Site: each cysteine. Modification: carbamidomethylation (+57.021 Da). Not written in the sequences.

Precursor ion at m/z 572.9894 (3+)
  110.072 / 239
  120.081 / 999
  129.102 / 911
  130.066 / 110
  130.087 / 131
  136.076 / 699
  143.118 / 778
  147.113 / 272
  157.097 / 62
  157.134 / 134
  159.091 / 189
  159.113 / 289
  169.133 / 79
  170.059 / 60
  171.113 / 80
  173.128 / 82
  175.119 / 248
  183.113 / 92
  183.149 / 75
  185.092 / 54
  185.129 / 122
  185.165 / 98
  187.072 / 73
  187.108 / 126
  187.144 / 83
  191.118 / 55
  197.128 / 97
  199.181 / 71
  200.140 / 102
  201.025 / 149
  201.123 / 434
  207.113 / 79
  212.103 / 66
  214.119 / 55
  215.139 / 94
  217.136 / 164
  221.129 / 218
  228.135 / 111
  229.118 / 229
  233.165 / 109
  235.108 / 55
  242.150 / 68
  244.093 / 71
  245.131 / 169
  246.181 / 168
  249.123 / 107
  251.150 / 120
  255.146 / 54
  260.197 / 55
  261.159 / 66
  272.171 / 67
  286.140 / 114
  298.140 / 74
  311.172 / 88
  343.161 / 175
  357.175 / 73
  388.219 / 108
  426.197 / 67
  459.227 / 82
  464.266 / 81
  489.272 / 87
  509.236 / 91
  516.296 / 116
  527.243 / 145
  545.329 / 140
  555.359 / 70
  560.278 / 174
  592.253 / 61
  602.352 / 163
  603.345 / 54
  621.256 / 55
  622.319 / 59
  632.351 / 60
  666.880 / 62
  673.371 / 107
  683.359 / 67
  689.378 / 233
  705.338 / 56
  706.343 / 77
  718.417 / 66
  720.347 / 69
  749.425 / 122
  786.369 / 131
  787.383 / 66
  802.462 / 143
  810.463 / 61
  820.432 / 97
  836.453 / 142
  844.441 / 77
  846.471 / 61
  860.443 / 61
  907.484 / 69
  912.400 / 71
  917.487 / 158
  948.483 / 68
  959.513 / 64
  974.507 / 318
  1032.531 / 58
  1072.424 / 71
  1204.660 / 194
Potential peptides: {"VEGVKPSLASFLQDVK": "near certain"}
PTMs: none
Precursor mass error: +0.3 ppm
Explained intensity: 31%
From protein: Uncharacterized protein (GEV33_006484, A0A8J6LE66)
Protein positions: 116-131
Organism: Tenebrio molitor
Fragment assignments: 147.11: y1 | 246.18: y2 | 489.27: y4 | 602.35: y5 | 749.43: y6 | 836.45: y7 | 907.48: y8 | 1204.66: y11 | 666.88: y12++ | 229.12: b2 | 286.14: b3 | 129.10: y1-H2O | 130.09: y1-NH3 | 201.12: a2 | 343.16: int(QDV) | 357.18: int(LQD) | 120.08: imm(F)

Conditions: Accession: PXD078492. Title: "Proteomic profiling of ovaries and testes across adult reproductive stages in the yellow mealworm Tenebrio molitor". organism=Tenebrio molitor. Conditions of this sample: material: ovary; time: 1 days post-eclosion. Protein cleavage by trypsin. Fragmentation by HCD; spectra measured on Q Exactive HF.